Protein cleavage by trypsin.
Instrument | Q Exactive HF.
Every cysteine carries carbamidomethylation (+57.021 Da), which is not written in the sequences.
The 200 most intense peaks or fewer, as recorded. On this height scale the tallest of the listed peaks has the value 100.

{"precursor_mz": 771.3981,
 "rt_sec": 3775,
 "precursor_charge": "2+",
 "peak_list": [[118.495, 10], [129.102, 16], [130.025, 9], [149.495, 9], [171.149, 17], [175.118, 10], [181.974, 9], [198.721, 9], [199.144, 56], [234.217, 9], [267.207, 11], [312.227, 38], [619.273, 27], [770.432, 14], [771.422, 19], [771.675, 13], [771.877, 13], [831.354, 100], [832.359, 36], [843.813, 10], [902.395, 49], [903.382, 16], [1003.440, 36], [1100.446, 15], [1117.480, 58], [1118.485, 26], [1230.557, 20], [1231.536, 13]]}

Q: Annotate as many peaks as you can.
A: y_1 +R (175.118), y_5 (619.273), y_7 +PD (831.354), y_8 +A (902.395), y_9 +T (1003.440), y_10 +N (1117.480), y_11 +L (1230.557), b_2 +VV (199.144), b_3 +L (312.227), y_10-NH3 (1100.446), a_2 (171.149), y_7 M+1 (832.359), y_10 M+1 (1118.485)

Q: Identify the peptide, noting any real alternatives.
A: VVLLNTAPDNSENR
Assignment confidence: near certain, 99%